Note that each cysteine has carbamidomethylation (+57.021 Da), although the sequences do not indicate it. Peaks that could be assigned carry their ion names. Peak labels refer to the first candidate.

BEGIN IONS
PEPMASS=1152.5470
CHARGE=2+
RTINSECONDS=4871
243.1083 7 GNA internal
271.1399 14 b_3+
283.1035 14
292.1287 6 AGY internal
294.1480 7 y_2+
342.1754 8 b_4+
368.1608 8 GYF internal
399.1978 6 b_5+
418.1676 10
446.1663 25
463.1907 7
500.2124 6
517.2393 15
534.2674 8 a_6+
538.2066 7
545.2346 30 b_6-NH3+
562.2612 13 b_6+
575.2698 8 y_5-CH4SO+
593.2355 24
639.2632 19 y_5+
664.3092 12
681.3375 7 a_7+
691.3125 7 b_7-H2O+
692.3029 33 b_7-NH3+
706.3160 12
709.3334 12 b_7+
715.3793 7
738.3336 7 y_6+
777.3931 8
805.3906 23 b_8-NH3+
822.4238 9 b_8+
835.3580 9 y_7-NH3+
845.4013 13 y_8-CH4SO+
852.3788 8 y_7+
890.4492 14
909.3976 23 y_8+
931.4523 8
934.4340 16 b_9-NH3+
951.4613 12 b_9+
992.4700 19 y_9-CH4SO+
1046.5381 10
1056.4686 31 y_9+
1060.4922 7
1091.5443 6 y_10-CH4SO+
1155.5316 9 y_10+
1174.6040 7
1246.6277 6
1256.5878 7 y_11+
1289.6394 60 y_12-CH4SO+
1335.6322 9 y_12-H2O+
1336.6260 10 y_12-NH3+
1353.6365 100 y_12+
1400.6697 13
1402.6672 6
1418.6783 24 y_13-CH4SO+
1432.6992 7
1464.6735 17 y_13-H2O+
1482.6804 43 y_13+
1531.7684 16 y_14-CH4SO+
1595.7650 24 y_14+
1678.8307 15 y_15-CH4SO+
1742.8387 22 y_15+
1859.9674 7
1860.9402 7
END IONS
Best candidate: VGNAGYFIEPTVFGNVTDEM(ox)K, probability 0.99
Mods: oxidation on M20; Error: +0.6 ppm; Share of listed intensity explained: 75%; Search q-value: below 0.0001; Source protein: Aldehyde dehydrogenase domain-containing protein (A0A7M7QWC3); Organism: Nasonia vitripennis; Observed mass: 2303.079 Da; Order not shown by the fragments: V1-N3, T17-E19, M20-K21

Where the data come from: Sample origin: Nasonia vitripennis. Protease for the digest: trypsin. MS/MS acquired on Q Exactive HF.